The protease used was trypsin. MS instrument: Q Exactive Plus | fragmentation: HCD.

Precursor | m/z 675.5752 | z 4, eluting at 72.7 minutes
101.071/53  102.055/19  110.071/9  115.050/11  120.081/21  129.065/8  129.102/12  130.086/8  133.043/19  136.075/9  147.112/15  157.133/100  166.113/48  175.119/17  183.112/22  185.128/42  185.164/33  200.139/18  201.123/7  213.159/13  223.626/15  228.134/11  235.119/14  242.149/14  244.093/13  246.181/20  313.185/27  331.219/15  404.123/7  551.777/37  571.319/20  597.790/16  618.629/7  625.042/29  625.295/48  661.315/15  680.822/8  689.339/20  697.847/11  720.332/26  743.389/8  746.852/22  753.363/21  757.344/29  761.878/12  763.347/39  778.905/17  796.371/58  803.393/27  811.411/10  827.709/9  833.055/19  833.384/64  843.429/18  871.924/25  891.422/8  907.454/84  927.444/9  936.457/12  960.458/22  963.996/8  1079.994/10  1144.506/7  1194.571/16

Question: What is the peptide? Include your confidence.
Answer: {"ALQVEC[Carbamidomethyl]QQHLDQFPTTLEDDRR": "99%"}

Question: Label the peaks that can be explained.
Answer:
a2	157.133
y19+++	796.371
Imm-Q	101.071
y2++	166.113
b2	185.128
y18+++	763.347
y9++	551.777
b3	313.185
y6	803.393
y17+++	720.332
y14++	871.924
y12++	746.852
Imm-F	120.081
y11++	689.339
Imm-E	102.055
Imm-C(cam)	133.043
internal QV-CO	200.139
y1	175.119
y2	331.219
y3++	223.626
internal LQ	242.149
internal DQ	244.093
internal QV	228.134
y17++	1079.994
y15-NH3++	927.444
Imm-H	110.071
y11-NH3++	680.822